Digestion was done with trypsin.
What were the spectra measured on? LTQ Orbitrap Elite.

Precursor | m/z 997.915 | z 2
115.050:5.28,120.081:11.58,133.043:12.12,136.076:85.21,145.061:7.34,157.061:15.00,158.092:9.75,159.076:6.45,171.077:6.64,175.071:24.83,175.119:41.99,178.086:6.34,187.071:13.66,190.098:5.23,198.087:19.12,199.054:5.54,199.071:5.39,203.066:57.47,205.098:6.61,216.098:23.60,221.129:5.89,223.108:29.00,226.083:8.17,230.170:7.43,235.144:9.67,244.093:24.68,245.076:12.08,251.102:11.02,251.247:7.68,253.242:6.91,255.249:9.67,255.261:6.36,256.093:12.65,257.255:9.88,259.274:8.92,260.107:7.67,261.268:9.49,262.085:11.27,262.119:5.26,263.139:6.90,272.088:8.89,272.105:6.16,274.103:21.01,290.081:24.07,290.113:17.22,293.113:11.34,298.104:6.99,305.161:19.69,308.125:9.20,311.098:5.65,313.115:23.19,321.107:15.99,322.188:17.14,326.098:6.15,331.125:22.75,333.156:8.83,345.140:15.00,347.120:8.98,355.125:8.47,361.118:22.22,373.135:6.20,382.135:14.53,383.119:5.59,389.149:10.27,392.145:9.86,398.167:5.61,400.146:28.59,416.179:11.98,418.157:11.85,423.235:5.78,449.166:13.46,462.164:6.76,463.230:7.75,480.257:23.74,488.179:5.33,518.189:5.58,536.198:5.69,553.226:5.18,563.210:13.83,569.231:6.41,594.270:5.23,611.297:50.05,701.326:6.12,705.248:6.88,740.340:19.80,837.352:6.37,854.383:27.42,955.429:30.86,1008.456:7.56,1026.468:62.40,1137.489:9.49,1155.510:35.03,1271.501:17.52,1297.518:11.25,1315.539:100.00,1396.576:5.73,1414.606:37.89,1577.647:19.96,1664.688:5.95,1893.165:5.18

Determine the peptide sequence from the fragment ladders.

Precursor record: m/z 997.915 | charge 2+ | neutral mass 1993.815 Da.

Start at 19.018 (water plus a proton) and follow the y series from the C-terminus:
y1 175.119: +156.101 = R
y2 322.188: +147.069 = F
y3 423.235: +101.047 = T
y4 480.257: +57.022 = G
y5 611.297: +131.040 = M
y6 740.340: +129.043 = E
y7 854.383: +114.043 = N
y8 955.429: +101.046 = T
y9 1026.468: +71.039 = A
y10 1155.510: +129.042 = E
y11 1315.539: +160.029 = C(+57.02)
y12 1414.606: +99.067 = V
Last y -> MH+ (whole peptide): 580.22 = a gap, left open

b-ion series, N-terminus onward, starting at 1.007 (a proton):
b2 203.066: +202.059 = a gap, perhaps A + M, or D + S
b3 274.103: +71.037 = A
b4 331.125: +57.022 = G
b5 418.157: +87.032 = S

Given the precursor mass, the b ion at 418.157 and the y ion at 1414.606 break bonds that are 163.07 apart: Y

These singly charged ions give only part of the sequence: {202.059}AGSYVC(+57.02)EATNEMGTFR.

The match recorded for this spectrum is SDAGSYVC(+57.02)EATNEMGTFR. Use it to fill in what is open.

SD accounts for the 202.059 gap (calc. 202.059).
The peptide's calculated mass is 1993.815 Da.

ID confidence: high, 99%
Fragment ions: 120.081 [imm(F)]; 133.043 [imm(C(cam))]; 136.076 [imm(Y)]; 145.061 [int GS]; 158.092 [y1-NH3]; 159.076 [int GT]; 175.071 [a2]; 175.119 [y1]; 187.071 [int DA]; 198.087 [int TN-H2O]; 203.066 [b2]; 216.098 [int TN]; 223.108 [int SY-CO]; 226.083 [int NE-H2O]; 235.144 [int YV-CO]; 244.093 [int NE]; 251.102 [int SY]; 256.093 [b3-H2O]; 260.107 [int VC(+57.02)]; 262.085 [int C(+57.02)E-CO]; 263.139 [int YV]; 274.103 [b3]; 290.081 [int C(+57.02)E]; 290.113 [int GSY-H2O]; 305.161 [y2-NH3]; 308.125 [int GSY]; 313.115 [b4-H2O]; 322.188 [y2]; 331.125 [b4]; 345.140 [int TNE]; 361.118 [int C(+57.02)EA]; 389.149 [int VC(+57.02)E]; 400.146 [b5-H2O]; 416.179 [int EATN]; 418.157 [b5]; 423.235 [y3]; 462.164 [int C(+57.02)EAT]; 463.230 [y4-NH3]; 480.257 [y4]; 563.210 [b6-H2O]; 594.270 [y5-NH3]; 611.297 [y5]; 740.340 [y6]; 837.352 [y7-NH3]; 854.383 [y7]; 955.429 [y8]; 1008.456 [y9-H2O]; 1026.468 [y9]; 1137.489 [y10-H2O]; 1155.510 [y10]; 1297.518 [y11-H2O]; 1315.539 [y11]; 1414.606 [y12]